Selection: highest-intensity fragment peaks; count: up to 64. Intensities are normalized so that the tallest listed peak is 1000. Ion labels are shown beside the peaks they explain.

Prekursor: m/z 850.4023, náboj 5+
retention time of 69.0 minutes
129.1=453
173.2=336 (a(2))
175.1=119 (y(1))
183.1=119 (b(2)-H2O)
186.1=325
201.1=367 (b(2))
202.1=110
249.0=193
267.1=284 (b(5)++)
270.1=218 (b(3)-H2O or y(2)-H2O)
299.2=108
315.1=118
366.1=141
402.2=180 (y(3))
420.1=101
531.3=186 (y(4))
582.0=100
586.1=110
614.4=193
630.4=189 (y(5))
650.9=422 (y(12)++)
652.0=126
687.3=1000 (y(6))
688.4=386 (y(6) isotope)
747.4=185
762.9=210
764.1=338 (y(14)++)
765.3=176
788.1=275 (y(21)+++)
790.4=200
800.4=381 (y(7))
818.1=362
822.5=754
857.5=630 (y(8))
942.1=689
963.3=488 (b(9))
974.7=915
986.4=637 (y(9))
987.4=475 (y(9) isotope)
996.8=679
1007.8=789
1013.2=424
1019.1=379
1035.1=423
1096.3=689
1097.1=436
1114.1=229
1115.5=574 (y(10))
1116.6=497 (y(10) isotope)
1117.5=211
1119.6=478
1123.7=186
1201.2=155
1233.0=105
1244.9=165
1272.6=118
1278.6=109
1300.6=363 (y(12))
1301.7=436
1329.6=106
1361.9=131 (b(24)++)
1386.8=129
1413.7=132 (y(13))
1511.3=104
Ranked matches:
  ISSMNSAHC(diox)EHVEDEGESRYVLTDIIGKEEGIGVENLR (prob. 0.25)
  ISSM(diox)NSAHCEHVEDEGESRYVLTDIIGKEEGIGVENLR (prob. 0.05)
These differ only in where the modification sits.

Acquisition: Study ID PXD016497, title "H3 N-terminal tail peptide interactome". Sample species: Xenopus laevis. Sample details: material: egg extract; extract: biotinylated H3.3 N-terminal tail peptide pull-down, streptavidin beads. Digestion enzyme: trypsin. The mass spectrometer used was Orbitrap Fusion, with HCD as the fragmentation method. Fragment tolerance: 0.5 m/z.